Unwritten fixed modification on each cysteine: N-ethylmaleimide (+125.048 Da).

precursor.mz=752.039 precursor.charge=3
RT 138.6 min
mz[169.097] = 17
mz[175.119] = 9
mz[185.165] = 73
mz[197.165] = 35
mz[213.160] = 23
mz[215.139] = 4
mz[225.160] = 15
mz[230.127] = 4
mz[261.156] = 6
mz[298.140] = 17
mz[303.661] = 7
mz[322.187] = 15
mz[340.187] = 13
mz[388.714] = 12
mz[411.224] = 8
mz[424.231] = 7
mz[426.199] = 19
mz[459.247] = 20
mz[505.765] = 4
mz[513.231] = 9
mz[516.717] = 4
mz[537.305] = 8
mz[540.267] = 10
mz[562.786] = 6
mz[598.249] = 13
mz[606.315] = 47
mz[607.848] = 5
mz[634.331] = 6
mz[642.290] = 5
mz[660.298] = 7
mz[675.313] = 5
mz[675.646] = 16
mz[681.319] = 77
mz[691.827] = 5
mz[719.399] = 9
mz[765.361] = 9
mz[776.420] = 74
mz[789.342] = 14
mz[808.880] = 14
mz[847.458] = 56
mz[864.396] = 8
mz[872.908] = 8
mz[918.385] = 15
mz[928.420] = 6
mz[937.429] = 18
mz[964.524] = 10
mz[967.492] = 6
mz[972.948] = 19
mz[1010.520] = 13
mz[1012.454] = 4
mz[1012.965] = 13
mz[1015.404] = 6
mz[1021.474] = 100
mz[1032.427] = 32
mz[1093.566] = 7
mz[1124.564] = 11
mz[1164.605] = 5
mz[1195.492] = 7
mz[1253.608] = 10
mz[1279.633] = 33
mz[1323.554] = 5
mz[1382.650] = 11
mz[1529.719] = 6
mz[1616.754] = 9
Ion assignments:
  169.097 internal PA
  175.119 y1
  185.165 a2
  213.160 b2
  230.127 y3++
  298.140 internal PAE
  303.661 y4++
  322.187 y2
  388.714 y6++
  411.224 internal IPAE
  424.231 y7++
  426.199 internal PAEQ
  459.247 y3
  505.765 y8++
  513.231 internal PAEQS
  562.786 y9++
  606.315 y4
  660.298 internal PAEQSF
  681.319 y17+++
  691.827 y11++
  719.399 y5
  765.361 y12++
  776.420 y6
  808.880 y13++
  847.458 y7
  864.396 y14-NH3++
  872.908 y14++
  928.420 y15-H2O++
  937.429 y15++
  972.948 y16++
  1010.520 y8
  1012.965 y17-NH3++
  1021.474 y17++
  1124.564 y9
  1253.608 y10
  1382.650 y11
  1529.719 y12
  1616.754 y13
Candidates, best first:
- VIPAEQSFEENYAGIFHFR, probability 0.99
Modifications: none
Molecular formula: C105H148N26O30
Bonds covered: 17 of 18
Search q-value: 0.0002
Protein match: Calpain-A (CalpA, Q11002)
Species: Drosophila melanogaster
Order taken from the database: V1-I2

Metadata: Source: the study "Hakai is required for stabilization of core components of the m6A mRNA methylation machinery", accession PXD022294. In terms of species, the sample is from Drosophila melanogaster. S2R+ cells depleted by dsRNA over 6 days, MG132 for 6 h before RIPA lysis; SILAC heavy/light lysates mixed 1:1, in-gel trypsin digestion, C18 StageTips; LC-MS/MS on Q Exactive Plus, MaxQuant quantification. Protein cleavage by trypsin. Precursors were fragmented using HCD; instrument: Q Exactive Plus.